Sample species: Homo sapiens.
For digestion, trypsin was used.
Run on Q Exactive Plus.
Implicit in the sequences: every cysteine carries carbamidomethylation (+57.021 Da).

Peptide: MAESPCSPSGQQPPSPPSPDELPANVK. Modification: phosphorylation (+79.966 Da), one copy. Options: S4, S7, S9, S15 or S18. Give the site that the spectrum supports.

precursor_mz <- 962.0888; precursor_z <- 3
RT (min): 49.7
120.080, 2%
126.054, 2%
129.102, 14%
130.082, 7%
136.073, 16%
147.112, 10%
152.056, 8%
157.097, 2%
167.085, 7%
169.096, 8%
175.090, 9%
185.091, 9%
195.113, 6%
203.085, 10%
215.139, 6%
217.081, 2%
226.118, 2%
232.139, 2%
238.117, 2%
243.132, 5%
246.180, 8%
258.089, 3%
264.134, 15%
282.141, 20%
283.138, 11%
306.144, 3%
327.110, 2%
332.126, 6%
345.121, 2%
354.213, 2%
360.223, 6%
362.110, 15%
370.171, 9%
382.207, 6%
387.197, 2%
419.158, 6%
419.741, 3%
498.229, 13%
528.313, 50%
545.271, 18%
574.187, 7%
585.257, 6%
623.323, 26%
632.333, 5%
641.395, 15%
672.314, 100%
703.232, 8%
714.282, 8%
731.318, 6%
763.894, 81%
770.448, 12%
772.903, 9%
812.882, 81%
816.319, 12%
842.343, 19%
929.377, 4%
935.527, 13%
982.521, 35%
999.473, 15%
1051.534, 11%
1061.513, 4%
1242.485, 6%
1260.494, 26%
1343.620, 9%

On the basis of y12 2+ at 672.314 and y12 at 1343.620, the site that fits is S18, not S15. Ion evidence (y12 2+ at 672.314, y15 2+ at 812.882 and b12 at 1260.494) fits S18, not S9. A fit to y12 2+ at 672.314, y15 2+ at 812.882 and b12 at 1260.494 is obtained with S18 and not with S7. The peptide is MAESPCSPSGQQPPSPPS(+79.97)PDELPANVK, with the modification on S18.

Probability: 99%
Interpreted peaks: 672.31 -> y12 2+, 812.88 -> y15 2+, 763.89 -> y15-H3PO4 2+, 528.31 -> y5, 982.52 -> y9, 1260.49 -> b12, 623.32 -> y12-H3PO4 2+, 362.11 -> int(PPS(+79.97)), 641.40 -> y6, 129.10 -> y1-H2O, 498.23 -> int(PSGQQ), 1051.53 -> y10-H3PO4, 283.14 -> int(PAN), 147.11 -> y1, 203.09 -> b2, 370.17 -> int(PSGQ), 185.09 -> int(SP), 175.09 -> a2, 1343.62 -> y12, 169.10 -> int(PA), 703.23 -> int(PPS(+79.97)PDE), 246.18 -> y2, 574.19 -> int(PPS(+79.97)PD), 195.11 -> int(PP), 332.13 -> b3, 382.21 -> int(PANV), 419.16 -> b4, 215.14 -> int(EL-CO), 1242.49 -> b12-H2O, 360.22 -> y3, 243.13 -> int(EL), 258.09 -> int(PC), 157.10 -> int(SP-CO), 345.12 -> int(SPC), 327.11 -> int(SPC-H2O), 226.12 -> int(QP), 217.08 -> int(ES)